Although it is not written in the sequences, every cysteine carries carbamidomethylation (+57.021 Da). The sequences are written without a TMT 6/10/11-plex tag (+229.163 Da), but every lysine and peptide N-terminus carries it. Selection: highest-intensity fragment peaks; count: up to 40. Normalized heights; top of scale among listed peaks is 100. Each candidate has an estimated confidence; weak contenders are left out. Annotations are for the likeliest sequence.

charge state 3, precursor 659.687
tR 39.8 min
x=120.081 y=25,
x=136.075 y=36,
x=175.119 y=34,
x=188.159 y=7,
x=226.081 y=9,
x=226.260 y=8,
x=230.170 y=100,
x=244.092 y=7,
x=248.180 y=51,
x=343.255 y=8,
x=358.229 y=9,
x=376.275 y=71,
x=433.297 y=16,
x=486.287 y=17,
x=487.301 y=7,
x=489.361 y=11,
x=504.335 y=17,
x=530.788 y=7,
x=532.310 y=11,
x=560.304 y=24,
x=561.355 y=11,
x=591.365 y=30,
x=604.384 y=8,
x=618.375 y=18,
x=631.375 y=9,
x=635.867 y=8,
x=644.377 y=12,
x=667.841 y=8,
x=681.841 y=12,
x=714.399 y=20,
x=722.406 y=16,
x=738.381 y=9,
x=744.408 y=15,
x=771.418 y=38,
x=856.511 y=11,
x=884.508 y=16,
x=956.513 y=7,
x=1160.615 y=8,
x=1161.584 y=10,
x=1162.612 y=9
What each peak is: 230.170 = cleaved tag, 358.229 = b1, 376.275 = y1, 486.287 = b2, 504.335 = y2, 591.365 = y3, 714.399 = b4, 722.406 = y4, 771.418 = b5, 856.511 = a6, 884.508 = b6
Possible peptides:
1. QQIDGLQNEMSQK	99%
Chemical formula: C77[13C]8H143N21[15N]2O28S | Theoretical neutral mass: 1976.0403 Da | Matched intensity: 46% | Bond coverage: 9 of 12 | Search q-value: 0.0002 | Protein match: A-kinase anchor protein 9 (AKAP9, Q99996) | Position in protein: 665-677 | Taxon: Homo sapiens | Measured neutral mass: 1976.039 Da

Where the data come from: Source organism: Homo sapiens. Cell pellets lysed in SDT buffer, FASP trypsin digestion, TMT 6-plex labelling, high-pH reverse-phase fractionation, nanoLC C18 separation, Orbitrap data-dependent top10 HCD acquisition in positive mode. Digestion protease: trypsin. Instrument and fragmentation method: Orbitrap Fusion, HCD.